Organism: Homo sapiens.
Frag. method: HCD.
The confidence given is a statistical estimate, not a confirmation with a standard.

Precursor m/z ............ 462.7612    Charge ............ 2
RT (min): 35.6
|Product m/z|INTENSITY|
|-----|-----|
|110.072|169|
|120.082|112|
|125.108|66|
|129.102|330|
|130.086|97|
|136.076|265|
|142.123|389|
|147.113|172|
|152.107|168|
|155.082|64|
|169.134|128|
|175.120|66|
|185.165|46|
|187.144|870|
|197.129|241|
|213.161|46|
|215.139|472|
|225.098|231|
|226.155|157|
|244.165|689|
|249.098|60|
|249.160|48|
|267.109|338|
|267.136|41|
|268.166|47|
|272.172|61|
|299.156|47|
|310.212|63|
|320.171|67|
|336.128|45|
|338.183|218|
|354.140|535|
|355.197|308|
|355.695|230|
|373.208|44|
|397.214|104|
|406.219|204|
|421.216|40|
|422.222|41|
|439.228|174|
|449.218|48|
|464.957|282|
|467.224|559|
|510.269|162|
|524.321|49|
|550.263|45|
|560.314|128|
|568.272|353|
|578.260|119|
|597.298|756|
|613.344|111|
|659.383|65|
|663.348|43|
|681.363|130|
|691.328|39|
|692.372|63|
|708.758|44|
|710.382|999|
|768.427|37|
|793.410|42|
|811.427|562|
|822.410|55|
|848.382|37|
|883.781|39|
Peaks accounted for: 147.113 y(1); 244.165 y(2); 373.208 y(3); 510.269 y(4); 597.298 y(5); 299.156 y(5)(2+); 710.382 y(6); 355.695 y(6)(2+); 811.427 y(7); 406.219 y(7)(2+); 215.139 b(2); 681.363 b(6); 129.102 y(1)-18; 130.086 y(1)-17; 226.155 y(2)-18; 355.197 y(3)-18; 692.372 y(6)-18; 397.214 y(7)-18(2+); 197.129 b(2)-18; 310.212 b(3)-18; 663.348 b(6)-18; 187.144 a(2); 225.098 internal SH; 249.098 internal HE-18; 267.109 internal HE; 320.171 internal LSH-18; 336.128 internal SHE-18; 338.183 internal LSH; 354.140 internal SHE; 439.228 internal TLSH; 467.224 internal LSHE; 110.072 immonium H
Call: LTLSHEPK
Match probability: 99%
Modified residues: none | Chemical formula: C41H69N11O13 | Share of listed intensity explained: 75% | Taxon: Homo sapiens | Precursor neutral mass: 923.508 Da